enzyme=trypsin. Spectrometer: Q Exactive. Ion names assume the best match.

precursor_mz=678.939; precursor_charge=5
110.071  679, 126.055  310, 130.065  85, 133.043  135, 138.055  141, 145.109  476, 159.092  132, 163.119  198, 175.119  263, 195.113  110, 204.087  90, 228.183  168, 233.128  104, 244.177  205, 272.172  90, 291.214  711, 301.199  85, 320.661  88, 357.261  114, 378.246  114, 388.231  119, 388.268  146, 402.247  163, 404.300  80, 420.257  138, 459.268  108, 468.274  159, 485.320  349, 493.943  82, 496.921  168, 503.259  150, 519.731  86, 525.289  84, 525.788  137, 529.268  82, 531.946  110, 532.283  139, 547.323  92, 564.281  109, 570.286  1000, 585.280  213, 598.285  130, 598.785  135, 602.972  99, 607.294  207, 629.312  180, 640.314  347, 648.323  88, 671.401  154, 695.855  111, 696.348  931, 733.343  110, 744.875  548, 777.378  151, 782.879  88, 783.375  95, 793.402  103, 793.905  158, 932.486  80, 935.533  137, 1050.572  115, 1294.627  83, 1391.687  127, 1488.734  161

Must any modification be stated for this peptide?
Yes. Modification(s): an iTRAQ 4-plex tag on the N-terminus, carbamidomethylation on C5, an iTRAQ 4-plex tag on K9, an iTRAQ 4-plex tag on K21 and an iTRAQ 4-plex tag on K23.

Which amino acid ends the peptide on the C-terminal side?
K (lysine).

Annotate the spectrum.
291.214 [y1], 420.257 [y2], 935.533 [y5], 468.274 [y5(2+)], 1050.572 [y6], 525.788 [y6(2+)], 1294.627 [y8], 1391.687 [y9], 696.348 [y9(2+)], 1488.734 [y10], 744.875 [y10(2+)], 496.921 [y10(3+)], 793.402 [y11(2+)], 529.268 [y11(3+)], 244.177 [b1], 357.261 [b2], 485.320 [b3], 671.401 [b4], 932.486 [b6], 531.946 [b10(3+)], 570.286 [b11(3+)], 402.247 [y2-H2O], 459.268 [y5-H2O(2+)], 195.113 [int. PP], 388.231 [int. K[iTRAQ4plex]D], 503.259 [int. K[iTRAQ4plex]DD], 525.289 [int. HK[iTRAQ4plex]D], 547.323 [int. HHK[iTRAQ4plex]], 640.314 [int. HK[iTRAQ4plex]DD], 110.071 [imm(H)], 133.043 [imm(C(cam))], 159.092 [imm(W)], 145.109 [tag ion], 532.283 [b10(3+) M+1], 793.905 [y11(2+) M+1]

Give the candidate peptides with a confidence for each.
#1 [iTRAQ4plex]-VIQWC[Carbamidomethyl]THHK[iTRAQ4plex]DDPPPPEDDENK[iTRAQ4plex]EK[iTRAQ4plex] (confidence 99%)

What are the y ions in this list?
y1, y2, y5, y6, y8, y9, y10 and y11.

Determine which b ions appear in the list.
b1, b2, b3, b4, b6, b10 and b11.

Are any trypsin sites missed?
Total missed: 2 (after K9 and K21).

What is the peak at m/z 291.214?
The peak at m/z 291.214 is assigned to y1, which represents the last residue (K), charge 1+.